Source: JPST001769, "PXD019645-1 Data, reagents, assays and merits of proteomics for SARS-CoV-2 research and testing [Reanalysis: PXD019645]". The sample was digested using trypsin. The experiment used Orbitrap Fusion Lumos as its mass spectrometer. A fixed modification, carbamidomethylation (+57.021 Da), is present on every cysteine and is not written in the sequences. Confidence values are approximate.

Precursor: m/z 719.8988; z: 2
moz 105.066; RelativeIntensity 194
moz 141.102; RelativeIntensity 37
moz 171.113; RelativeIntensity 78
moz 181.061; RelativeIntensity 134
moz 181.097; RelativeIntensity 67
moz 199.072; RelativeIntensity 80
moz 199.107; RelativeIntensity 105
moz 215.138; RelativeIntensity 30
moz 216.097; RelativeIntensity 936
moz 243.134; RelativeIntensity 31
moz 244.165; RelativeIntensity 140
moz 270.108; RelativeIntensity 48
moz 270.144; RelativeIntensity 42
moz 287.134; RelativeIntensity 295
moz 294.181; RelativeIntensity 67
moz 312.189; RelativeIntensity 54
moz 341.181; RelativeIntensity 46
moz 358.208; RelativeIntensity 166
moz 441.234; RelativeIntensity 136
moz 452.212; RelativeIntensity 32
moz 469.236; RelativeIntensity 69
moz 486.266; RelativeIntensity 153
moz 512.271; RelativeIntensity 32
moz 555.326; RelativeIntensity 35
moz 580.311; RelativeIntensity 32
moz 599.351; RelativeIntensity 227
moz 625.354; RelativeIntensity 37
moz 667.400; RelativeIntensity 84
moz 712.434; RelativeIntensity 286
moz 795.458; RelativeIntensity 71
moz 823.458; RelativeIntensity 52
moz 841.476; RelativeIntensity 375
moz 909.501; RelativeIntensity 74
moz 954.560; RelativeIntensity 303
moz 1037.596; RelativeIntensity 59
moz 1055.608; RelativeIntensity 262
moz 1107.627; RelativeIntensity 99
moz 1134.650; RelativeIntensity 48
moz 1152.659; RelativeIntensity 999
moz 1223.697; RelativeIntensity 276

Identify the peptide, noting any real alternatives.
SQAPTLELLQNPK - 99%

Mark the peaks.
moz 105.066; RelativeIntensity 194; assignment unknown
moz 141.102; RelativeIntensity 37; assignment unknown
moz 171.113; RelativeIntensity 78; assignment internal PT-CO
moz 181.061; RelativeIntensity 134; assignment unknown
moz 181.097; RelativeIntensity 67; assignment internal PT-H2O
moz 199.072; RelativeIntensity 80; assignment b2-NH3
moz 199.107; RelativeIntensity 105; assignment internal PT
moz 215.138; RelativeIntensity 30; assignment internal TL
moz 216.097; RelativeIntensity 936; assignment b2
moz 243.134; RelativeIntensity 31; assignment internal LE
moz 244.165; RelativeIntensity 140; assignment y2
moz 270.108; RelativeIntensity 48; assignment b3-NH3
moz 270.144; RelativeIntensity 42; assignment internal APT
moz 287.134; RelativeIntensity 295; assignment b3
moz 294.181; RelativeIntensity 67; assignment internal PTL-H2O
moz 312.189; RelativeIntensity 54; assignment internal PTL
moz 341.181; RelativeIntensity 46; assignment y3-NH3
moz 358.208; RelativeIntensity 166; assignment y3
moz 441.234; RelativeIntensity 136; assignment internal PTLE
moz 452.212; RelativeIntensity 32; assignment unknown
moz 469.236; RelativeIntensity 69; assignment y4-NH3
moz 486.266; RelativeIntensity 153; assignment y4
moz 512.271; RelativeIntensity 32; assignment unknown
moz 555.326; RelativeIntensity 35; assignment unknown
moz 580.311; RelativeIntensity 32; assignment b6-H2O
moz 599.351; RelativeIntensity 227; assignment y5
moz 625.354; RelativeIntensity 37; assignment unknown
moz 667.400; RelativeIntensity 84; assignment internal PTLELL
moz 712.434; RelativeIntensity 286; assignment y6
moz 795.458; RelativeIntensity 71; assignment unknown
moz 823.458; RelativeIntensity 52; assignment y7-H2O
moz 841.476; RelativeIntensity 375; assignment y7
moz 909.501; RelativeIntensity 74; assignment unknown
moz 954.560; RelativeIntensity 303; assignment y8
moz 1037.596; RelativeIntensity 59; assignment y9-H2O
moz 1055.608; RelativeIntensity 262; assignment y9
moz 1107.627; RelativeIntensity 99; assignment unknown
moz 1134.650; RelativeIntensity 48; assignment y10-H2O
moz 1152.659; RelativeIntensity 999; assignment y10
moz 1223.697; RelativeIntensity 276; assignment y11